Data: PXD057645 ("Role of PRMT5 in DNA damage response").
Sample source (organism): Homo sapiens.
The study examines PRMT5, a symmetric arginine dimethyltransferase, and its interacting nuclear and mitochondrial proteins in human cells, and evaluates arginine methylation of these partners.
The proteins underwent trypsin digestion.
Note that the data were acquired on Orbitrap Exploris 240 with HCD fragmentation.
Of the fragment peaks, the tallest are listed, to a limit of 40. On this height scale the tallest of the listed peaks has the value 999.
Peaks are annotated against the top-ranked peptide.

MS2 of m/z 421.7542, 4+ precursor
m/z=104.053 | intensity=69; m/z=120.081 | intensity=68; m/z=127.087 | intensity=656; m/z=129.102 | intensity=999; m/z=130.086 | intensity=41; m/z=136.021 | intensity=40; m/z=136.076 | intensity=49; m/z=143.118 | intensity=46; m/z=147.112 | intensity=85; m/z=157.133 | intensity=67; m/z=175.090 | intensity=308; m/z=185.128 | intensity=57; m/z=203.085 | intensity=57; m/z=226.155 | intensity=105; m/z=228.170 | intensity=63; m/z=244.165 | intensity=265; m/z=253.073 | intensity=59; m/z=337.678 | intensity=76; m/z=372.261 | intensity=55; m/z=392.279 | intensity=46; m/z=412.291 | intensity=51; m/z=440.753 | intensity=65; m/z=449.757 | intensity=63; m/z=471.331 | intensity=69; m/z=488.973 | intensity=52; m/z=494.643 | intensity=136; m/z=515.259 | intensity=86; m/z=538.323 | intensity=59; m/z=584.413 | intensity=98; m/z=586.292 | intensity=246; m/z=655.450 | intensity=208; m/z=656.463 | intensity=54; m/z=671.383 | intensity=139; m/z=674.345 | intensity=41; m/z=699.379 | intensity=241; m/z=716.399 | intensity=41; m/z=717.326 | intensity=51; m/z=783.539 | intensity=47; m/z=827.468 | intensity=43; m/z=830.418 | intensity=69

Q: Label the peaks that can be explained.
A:
147.11,y1
244.17,y2
372.26,y3
471.33,y4
584.41,y5
655.45,y6
783.54,y7
392.28,y7²⁺
494.64,y14³⁺
538.32,y15³⁺
203.09,b2
717.33,b7
129.10,y1-H2O
130.09,y1-NH3
226.16,y2-H2O
175.09,a2
412.29,int(KALV)
104.05,M immonium

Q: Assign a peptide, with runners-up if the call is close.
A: AMSARAEAIKALVKPK
Conf.: 0.99

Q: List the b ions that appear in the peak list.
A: b2 and b7.

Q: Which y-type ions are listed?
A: y1, y2, y3, y4, y5, y6, y7, y14 and y15.

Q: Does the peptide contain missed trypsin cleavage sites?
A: 2 (after R5 and K10).

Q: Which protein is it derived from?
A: Large ribosomal subunit protein eL29 (RPL29, P47914), residues 64 to 79.